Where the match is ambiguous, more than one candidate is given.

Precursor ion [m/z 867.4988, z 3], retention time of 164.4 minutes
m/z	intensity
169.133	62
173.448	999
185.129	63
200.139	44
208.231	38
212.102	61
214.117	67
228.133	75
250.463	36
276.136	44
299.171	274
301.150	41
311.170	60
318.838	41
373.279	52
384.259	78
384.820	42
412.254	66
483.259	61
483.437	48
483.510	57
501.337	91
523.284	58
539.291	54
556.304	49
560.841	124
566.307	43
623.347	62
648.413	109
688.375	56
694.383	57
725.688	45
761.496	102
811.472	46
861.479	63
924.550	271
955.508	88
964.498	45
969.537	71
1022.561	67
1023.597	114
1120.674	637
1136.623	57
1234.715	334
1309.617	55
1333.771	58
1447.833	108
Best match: ALNIGATAVGTAINVNPVYLFQIIK [almost certain]
PTMs: none; Theoretical neutral mass: 2599.4738 Da; Mass error: +0.3 ppm; Matched intensity: 63%; Bond coverage: 14 of 24; Source protein: aspartate ammonia-lyase (CLOSTASPAR_00329, C0CTN1); Residues whose order the peaks leave open: A1-L2, G5-V9, G10-T11, A12-I13, P17-V18, I23-K25
Peak labels:
- y9, 1120.67
- y10, 1234.72
- b3, 299.17
- y7, 924.55
- y9^2+, 560.84
- y5, 648.41
- y12, 1447.83
- y6, 761.50
- y4, 501.34
- a4, 384.26
- internal LN, 228.13
- b11, 969.54
- b12-H2O, 1022.56
- internal NV, 214.12
- b4, 412.25
- precursor-H2O^3+, 861.48
- b2, 185.13
- b7-H2O, 623.35
- internal NP, 212.10
- internal VNP, 311.17
- b6-NH3, 523.28
- y11, 1333.77
- b13-NH3, 1136.62
- b8-H2O, 694.38
- y3, 373.28
- b9, 811.47
- internal FQ, 276.14
- internal LN-CO, 200.14
- internal GATA, 301.15

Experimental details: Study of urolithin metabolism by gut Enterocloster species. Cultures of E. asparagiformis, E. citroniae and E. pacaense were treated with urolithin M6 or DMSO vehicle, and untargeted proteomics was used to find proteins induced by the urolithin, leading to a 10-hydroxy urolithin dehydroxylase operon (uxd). Conditions of this sample: material: cell lysate; treatment: vehicle (DMSO); time: 4 h. Digestion enzyme: trypsin. MS/MS acquired on Orbitrap Fusion.